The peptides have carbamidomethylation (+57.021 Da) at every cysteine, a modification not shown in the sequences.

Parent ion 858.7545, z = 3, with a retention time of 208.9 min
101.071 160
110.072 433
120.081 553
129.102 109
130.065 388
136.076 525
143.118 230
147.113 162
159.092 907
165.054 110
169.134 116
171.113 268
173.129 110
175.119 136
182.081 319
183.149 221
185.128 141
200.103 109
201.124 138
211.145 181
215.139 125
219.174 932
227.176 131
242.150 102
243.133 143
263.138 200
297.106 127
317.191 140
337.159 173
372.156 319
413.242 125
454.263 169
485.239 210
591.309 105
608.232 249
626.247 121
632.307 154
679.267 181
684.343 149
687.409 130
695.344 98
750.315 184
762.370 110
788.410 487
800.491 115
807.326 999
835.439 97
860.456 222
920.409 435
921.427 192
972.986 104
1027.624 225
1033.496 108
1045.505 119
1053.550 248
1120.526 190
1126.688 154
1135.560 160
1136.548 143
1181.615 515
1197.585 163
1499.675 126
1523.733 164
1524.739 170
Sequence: [-17.0265]-QYPLFRPPAQWSSLLGAAHSSDY (0.99)
Modifications: cyclisation to pyroglutamate on the N-terminus | Elemental formula: C120H168N30O34 | Calculated monoisotopic mass: 2573.2339 Da | Matched intensity: 65% | Bond coverage: 15 of 22 | Residues the ladder does not order: Q1-P3, P7-A9, G16-A17, H19-S21
Marked peaks: [(182.081, "y1"), (297.106, "y2"), (608.232, "y5"), (679.267, "y6"), (807.326, "y8"), (920.409, "y9"), (1033.496, "y10"), (1120.526, "y11"), (1045.505, "y19++"), (372.156, "b3"), (485.239, "b4"), (632.307, "b5"), (788.410, "b6"), (1053.550, "b9"), (1181.615, "b10"), (591.309, "b10++"), (684.343, "b11++"), (1523.733, "b13-H2O"), (1524.739, "b13-NH3"), (762.370, "b13-H2O++"), (143.118, "int(LG-CO)"), (171.113, "int(LG)"), (173.129, "int(SL-CO)"), (183.149, "int(PL-CO)"), (200.103, "int(AQ)"), (201.124, "int(SL)"), (211.145, "int(PL)"), (227.176, "int(LL)"), (242.150, "int(LGA)"), (337.159, "int(GAAH)"), (101.071, "Q immonium"), (110.072, "H immonium"), (120.081, "F immonium"), (136.076, "Y immonium"), (159.092, "W immonium")]

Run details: Sample: Homo sapiens. Sample details: material: prostate tissue (FFPE); method: Super-SILAC spike-in, Q Exactive; extract: whole cell protein extract, FASP, SAX fractionated. Peptide fragmentation: HCD.